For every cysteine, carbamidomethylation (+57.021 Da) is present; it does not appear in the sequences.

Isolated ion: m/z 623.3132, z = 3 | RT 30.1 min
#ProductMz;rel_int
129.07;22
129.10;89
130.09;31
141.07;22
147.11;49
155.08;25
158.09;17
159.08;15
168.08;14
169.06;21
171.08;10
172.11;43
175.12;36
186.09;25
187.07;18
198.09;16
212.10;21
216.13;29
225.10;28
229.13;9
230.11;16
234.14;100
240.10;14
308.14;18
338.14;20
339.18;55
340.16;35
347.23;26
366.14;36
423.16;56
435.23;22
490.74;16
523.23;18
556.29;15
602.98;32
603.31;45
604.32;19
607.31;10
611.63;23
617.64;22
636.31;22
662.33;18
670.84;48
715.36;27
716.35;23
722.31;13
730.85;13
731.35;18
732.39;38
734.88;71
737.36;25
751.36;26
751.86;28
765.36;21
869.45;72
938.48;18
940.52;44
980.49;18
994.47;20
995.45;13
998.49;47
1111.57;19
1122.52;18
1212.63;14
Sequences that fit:
1. QGGR[Deamidated]GAGATLEHQQEISK | 98%
Formula: C76H126N26O29; Calculated monoisotopic mass: 1866.9184 Da; Matched intensity: 54%; From protein: Serine/threonine-protein kinase MRCK beta (CDC42BPB, Q9Y5S2); Residues: 668-685; Taxon: Homo sapiens; Order not fixed by the main ion series: Q1-G2, G3-R4, G5-A6, G7-A8, Q14-E15
What each peak is: 147.11 -> y1 | 234.14 -> y2 | 347.23 -> y3 | 604.32 -> y5 | 732.39 -> y6 | 869.45 -> y7 | 435.23 -> y7(2+) | 998.49 -> y8 | 1111.57 -> y9 | 556.29 -> y9(2+) | 1212.63 -> y10 | 670.84 -> y12(2+) | 734.88 -> y14(2+) | 186.09 -> b2 | 129.10 -> y1-H2O | 130.09 -> y1-NH3 | 216.13 -> y2-H2O | 715.36 -> y6-NH3 | 980.49 -> y8-H2O | 490.74 -> y8-H2O(2+) | 662.33 -> y12-NH3(2+) | 168.08 -> b2-H2O | 169.06 -> b2-NH3 | 225.10 -> b3-H2O | 158.09 -> a2 | 617.64 -> prec-NH3(3+) | 129.07 -> internal-GA | 212.10 -> internal-GAT-H2O | 230.11 -> internal-GAT | 523.23 -> internal-EHQQ

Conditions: Sample from Homo sapiens. Sample conditions: material: colon mucosa biopsy (sigmoid); clinical group: healthy control; method: nanoLC C18, Q Exactive Plus, positive DDA, label-free. Digestion was done with trypsin. How were the ions fragmented? By HCD.